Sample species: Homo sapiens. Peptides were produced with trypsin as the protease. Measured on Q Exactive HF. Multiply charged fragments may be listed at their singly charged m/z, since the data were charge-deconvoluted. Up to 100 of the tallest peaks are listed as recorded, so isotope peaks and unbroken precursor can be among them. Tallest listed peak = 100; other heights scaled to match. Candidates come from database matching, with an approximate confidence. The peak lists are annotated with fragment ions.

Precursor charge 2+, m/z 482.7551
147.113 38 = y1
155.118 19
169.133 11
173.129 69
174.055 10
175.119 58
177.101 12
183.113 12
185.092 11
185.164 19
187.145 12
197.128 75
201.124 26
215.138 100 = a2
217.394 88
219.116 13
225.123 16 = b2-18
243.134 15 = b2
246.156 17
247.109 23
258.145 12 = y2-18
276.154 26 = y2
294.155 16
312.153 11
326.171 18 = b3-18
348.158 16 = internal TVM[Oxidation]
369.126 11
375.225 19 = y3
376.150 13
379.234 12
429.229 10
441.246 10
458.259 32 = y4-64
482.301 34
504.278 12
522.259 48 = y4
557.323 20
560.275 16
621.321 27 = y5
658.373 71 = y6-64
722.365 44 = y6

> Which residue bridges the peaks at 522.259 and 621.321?
Spacing 99.062 -> valine (V), residue mass 99.068.

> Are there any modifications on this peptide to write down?
Yep: oxidation on M5.

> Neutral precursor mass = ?
Result 963.496 Da; calc: (m/z − 1.00728) × 2.

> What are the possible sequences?
EITVM[Oxidation]VEK (99%)

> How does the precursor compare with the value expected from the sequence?
The calculated m/z equals 482.7546; accordingly, the error equals +1.0 ppm.

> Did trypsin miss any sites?
Zero missed sites.

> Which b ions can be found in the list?
b2.